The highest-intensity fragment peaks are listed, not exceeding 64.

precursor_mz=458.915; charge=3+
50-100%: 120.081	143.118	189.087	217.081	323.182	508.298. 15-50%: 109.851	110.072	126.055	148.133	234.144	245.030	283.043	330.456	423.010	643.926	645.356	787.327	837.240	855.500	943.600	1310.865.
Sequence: SEFGVPLHHVPR
Estimated confidence: highly likely, 90%
Modified residues: none
Elemental formula: C63H95N19O16
Calculated mass: 1373.7204 Da
Intensity explained: 45%
Backbone bonds with an ion: 4 of 11
Order taken from the database: S1-E2, F3-V5, P6-L7, H9-R12
Identified fragments: y4 at 508.30 | y5 at 645.36 | y5^2 at 323.18 | y7 at 855.50 | b2 at 217.08 | a2 at 189.09 | imm(H) at 110.07 | imm(F) at 120.08

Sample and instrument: The origin of the sample is Sparus aurata. Recorded for this sample: material: liver; trial: overcrowding; time: 54 days. Protein cleavage by trypsin. Instrument: Q Exactive.